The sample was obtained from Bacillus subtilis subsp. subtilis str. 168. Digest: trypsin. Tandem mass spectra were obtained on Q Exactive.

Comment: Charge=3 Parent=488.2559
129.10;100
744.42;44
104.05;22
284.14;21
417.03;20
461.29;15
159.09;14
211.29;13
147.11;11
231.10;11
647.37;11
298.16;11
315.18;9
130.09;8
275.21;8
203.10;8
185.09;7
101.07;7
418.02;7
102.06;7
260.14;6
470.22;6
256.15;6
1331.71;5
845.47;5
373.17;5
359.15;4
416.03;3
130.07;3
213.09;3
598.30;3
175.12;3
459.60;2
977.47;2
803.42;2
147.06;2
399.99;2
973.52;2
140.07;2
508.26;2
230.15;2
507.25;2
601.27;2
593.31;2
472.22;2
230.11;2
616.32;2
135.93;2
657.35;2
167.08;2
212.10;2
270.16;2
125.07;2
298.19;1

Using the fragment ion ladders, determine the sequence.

The precursor m/z of 488.2559 at charge 3+ translates to a neutral mass of 1461.746 Da.

In the y series, reading runs from the C-terminus and begins at water plus a proton (19.018):
y1 147.11: +128.09 = K
y2 275.21: +128.10 = K
y3 461.29: +186.08 = W
y4 647.37: +186.08 = W
y5 744.42: +97.05 = P
y6 845.47: +101.05 = T
y7 973.52: +128.05 = Q
y(n) 1331.71: +358.19 = a gap, left open
Interval from the last y ion to the full peptide (MH+): 131.04 = M

Sequence with mass gaps: M[358.19]QTPWWKK.

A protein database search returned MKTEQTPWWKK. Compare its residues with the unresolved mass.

Gap 358.19 -> KTE (358.185)
Peptide mass: 1461.744 Da (calculated).

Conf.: 99%
Explained peaks:
y1-H2O	129.10
y5	744.42
imm. M	104.05
y3	461.29
imm. W	159.09
y1	147.11
y4	647.37
y1-NH3	130.09
y2	275.21
imm. Q	101.07
imm. E	102.06
b2	260.14
internal PWW	470.22
y10	1331.71
y6	845.47
internal TEQ	359.15
y7	973.52
b5-NH3	601.27
b4-H2O	472.22
y10-H2O^2+	657.35